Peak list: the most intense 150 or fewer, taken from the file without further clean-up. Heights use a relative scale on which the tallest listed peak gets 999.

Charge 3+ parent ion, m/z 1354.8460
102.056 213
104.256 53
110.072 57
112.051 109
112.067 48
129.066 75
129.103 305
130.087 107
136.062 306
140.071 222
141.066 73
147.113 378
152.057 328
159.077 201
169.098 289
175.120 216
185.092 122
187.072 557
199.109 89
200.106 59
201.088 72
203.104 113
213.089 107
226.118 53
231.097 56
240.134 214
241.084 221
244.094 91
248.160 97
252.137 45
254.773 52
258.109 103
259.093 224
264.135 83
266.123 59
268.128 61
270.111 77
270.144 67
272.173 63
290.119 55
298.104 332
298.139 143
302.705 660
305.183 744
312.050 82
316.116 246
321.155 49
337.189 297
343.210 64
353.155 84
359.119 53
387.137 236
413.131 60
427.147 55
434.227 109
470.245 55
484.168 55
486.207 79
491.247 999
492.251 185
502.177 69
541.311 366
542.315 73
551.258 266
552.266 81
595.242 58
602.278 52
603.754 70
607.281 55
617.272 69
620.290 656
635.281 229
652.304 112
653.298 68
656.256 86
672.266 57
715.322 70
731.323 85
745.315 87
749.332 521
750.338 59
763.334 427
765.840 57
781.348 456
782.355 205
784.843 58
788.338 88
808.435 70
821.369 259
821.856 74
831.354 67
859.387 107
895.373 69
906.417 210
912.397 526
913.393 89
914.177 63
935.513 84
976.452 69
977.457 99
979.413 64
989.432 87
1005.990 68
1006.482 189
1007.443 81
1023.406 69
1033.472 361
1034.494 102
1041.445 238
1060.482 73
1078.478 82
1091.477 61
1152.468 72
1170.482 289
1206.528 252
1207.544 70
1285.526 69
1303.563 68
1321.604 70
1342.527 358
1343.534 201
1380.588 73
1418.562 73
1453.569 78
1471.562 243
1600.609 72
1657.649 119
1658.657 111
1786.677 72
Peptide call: ETPTSHQPEAQDDVS(ph)MADAGEEGEEGDEEYEEGEGTK
Confidence: 0.99
Competing matches: nothing close
Modifications: phosphorylation on S15; Elemental formula: C159H237N42O79PS; Calculated monoisotopic mass: 4061.5277 Da; Precursor neutral mass: 4061.516 Da; Order taken from the database: E1-T2, P3-H6, P8-E9, D12-E21
Assigned peaks:
y(1) 147.11
y(2) 248.16
y(3) 305.18
y(4) 434.23
y(5) 491.25
y(6) 620.29
y(7) 749.33
y(8) 912.40
y(9) 1041.45
y(10) 1170.48
y(11) 1285.53
y(12) 1342.53
y(13) 1471.56
y(14) 1600.61
y(15) 1657.65
y(16) 1786.68
b(2) 231.10
b(6) 653.30
b(7) 781.35
b(9) 1007.44
b(10) 1078.48
b(11) 1206.53
y(1)-H2O 129.10
y(1)-NH3 130.09
y(6)-H2O 602.28
y(7)-H2O 731.32
y(8)-NH3 895.37
y(10)-H2O 1152.47
y(13)-H2O 1453.57
b(2)-H2O 213.09
b(6)-H2O 635.28
b(7)-H2O 763.33
b(9)-H2O 989.43
b(10)-H2O 1060.48
b(12)-H2O 1303.56
a(1) 102.06
a(2) 203.10
AG internal 129.07
GT-H2O internal 141.07
GT internal 159.08
AD internal 187.07
TP internal 199.11
EA internal 201.09
QP internal 226.12
EE-H2O internal 241.08
QD internal 244.09
ADA internal 258.11
EE internal 259.09
HQ internal 266.12
GEE-H2O internal 298.10
PEA internal 298.14
GEE internal 316.12
SHQ internal 353.16
QDD internal 359.12
PTSHQ internal 551.26
PEAQDD internal 656.26
imm H 110.07
y(5) iso1 492.25
PTSHQ internal iso1 552.27
y(7) iso1 750.34
b(7) iso1 782.36
y(8) iso1 913.39
y(12) iso1 1343.53
y(15) iso1 1658.66

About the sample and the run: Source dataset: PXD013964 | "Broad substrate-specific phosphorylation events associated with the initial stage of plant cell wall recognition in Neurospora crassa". The sample derives from Neurospora crassa. Recorded for this sample: strain: FGSC 2489; genotype: wild type; medium: Vogel's salts, pre-grown on 2% sucrose; treatment: glucomannodextrins; dose: 2 mM; time: 2 minute; extract: IMAC phosphopeptide enrichment. The peptides result from digestion with trypsin. Mass spectrometer used: Q Exactive.